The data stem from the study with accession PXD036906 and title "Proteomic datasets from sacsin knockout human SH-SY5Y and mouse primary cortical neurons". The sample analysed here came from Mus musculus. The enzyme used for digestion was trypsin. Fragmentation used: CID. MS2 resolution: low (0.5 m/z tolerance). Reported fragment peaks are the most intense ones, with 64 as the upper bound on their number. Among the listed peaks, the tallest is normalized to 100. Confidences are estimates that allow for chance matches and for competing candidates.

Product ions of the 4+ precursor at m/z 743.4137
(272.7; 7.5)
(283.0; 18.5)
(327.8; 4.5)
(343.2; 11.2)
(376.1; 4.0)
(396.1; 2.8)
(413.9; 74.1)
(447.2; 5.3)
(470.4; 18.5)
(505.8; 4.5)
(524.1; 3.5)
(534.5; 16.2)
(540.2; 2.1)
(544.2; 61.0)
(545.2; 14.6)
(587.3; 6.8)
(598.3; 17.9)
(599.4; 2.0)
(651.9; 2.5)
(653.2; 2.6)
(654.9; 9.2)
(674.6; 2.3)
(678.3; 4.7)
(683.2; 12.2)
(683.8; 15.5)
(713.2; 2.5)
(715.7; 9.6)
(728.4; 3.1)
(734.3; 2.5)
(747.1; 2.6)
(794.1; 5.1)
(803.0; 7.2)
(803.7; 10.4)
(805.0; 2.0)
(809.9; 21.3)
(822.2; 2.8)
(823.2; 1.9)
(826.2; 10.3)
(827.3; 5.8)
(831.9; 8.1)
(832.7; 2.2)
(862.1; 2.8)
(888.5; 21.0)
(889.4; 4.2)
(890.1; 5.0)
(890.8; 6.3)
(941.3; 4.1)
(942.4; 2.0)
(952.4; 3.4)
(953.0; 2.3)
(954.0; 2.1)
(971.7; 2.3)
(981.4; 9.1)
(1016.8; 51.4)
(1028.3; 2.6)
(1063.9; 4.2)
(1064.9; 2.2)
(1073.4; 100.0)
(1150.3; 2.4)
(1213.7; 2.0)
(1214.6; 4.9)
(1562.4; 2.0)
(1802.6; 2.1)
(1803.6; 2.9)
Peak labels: 376.1 [y(1)] | 447.2 [y(2)] | 544.2 [y(3)] | 272.7 [y(3)++] | 826.2 [y(6)] | 413.9 [y(6)++] | 470.4 [y(7)++] | 505.8 [y(8)++] | 534.5 [y(9)++] | 654.9 [y(11)++] | 683.8 [y(12)++] | 862.1 [y(15)++] | 343.2 [b(1)] | 598.3 [b(4)] | 747.1 [b(12)++] | 803.7 [b(13)++] | 831.9 [b(14)++] | 888.5 [b(15)++] | 952.4 [b(16)++] | 981.4 [b(17)++] | 1016.8 [b(18)++] | 1073.4 [b(19)++] | 1150.3 [b(21)++] | 545.2 [y(3) 13C] | 599.4 [b(4) 13C] | 827.3 [y(6) 13C]
Candidate peptides:
* (tmt)-LPGTPVFSYGDELGLQGALPGQPAK(tmt), 99%
Monoisotopic mass: 2969.6268 Da
Matched intensity: 74%
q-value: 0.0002
Protein match: Amino acid transporter heavy chain SLC3A2 (Slc3a2, P10852)
Location: 354-378
Protein's organism: Mus musculus
Cleavage: one end was not made by the enzyme